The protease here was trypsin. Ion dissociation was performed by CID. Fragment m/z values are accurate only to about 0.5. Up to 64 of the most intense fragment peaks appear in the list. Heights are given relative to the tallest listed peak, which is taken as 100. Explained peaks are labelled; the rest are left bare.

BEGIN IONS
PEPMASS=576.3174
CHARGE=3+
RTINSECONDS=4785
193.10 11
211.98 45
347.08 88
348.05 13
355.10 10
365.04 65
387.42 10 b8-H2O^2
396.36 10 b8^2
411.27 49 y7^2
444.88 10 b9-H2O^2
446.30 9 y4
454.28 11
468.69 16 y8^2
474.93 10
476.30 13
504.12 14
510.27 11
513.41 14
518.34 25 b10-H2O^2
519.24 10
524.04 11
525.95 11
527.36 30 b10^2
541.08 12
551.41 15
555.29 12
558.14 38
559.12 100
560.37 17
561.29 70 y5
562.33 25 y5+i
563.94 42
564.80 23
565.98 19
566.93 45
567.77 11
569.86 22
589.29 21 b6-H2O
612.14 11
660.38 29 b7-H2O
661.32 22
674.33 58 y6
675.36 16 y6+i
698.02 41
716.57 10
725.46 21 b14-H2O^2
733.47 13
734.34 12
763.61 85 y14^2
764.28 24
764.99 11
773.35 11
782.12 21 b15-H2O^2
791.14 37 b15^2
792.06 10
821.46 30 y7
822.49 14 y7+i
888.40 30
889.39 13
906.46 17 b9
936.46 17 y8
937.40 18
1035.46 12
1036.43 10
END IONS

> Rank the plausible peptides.
  EAGHVIALDFIDSVIK [99%]

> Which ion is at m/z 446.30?
The peak at m/z 446.30 is the ion y4, which here means the last 4 residues (SVIK), charge 1+.